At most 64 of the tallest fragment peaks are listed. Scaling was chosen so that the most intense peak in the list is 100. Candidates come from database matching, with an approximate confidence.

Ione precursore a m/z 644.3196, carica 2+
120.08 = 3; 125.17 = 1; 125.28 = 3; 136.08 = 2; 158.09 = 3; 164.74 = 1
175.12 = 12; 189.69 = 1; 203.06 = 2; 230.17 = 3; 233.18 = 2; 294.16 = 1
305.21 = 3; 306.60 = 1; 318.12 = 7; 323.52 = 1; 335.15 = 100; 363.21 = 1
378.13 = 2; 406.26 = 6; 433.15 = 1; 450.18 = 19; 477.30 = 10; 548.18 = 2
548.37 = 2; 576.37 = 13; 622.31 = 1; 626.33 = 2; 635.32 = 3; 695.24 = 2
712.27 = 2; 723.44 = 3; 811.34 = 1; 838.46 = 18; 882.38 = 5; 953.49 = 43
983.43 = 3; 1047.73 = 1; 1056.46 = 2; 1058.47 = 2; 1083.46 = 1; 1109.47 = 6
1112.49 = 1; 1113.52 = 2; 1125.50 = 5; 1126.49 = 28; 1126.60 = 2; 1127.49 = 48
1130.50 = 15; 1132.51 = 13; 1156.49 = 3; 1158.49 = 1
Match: (tmtpro)-TAVFDDC(cam)R (prob. 99%)
Modified residues: a TMTpro tag on the N-terminus and carbamidomethylation on C7
Molecular formula: C48[13C]7H87N13[15N]2O18S
Bonds covered: 7 of 7
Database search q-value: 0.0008
Protein match: Syntaxin-binding protein 3 (Stxbp3, Q60770)
Protein's organism: Mus musculus
Precursor neutral mass: 1286.625 Da
Order not fixed by the main ion series: none
Ions assigned:
m/z 120.08: immonium F
m/z 158.09: y1-17
m/z 175.12: y1
m/z 305.21: cleaved tag
m/z 318.12: y2-17
m/z 335.15: y2
m/z 378.13: internal FDD
m/z 406.26: b1
m/z 433.15: y3-17
m/z 450.18: y3
m/z 477.30: b2
m/z 548.18: y4-17
m/z 548.37: a3
m/z 576.37: b3
m/z 635.32: p-18^2
m/z 695.24: y5-17
m/z 712.27: y5
m/z 723.44: b4
m/z 811.34: y6
m/z 838.46: b5
m/z 882.38: y7
m/z 953.49: b6
m/z 1113.52: b7

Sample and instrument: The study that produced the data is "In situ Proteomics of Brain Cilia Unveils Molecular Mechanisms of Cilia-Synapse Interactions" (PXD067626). Sample organism: Mus musculus. Sample details: extract: streptavidin-enriched biotinylated proteins; fraction: fraction 3. Protease for the digest: trypsin. Fragmented by HCD.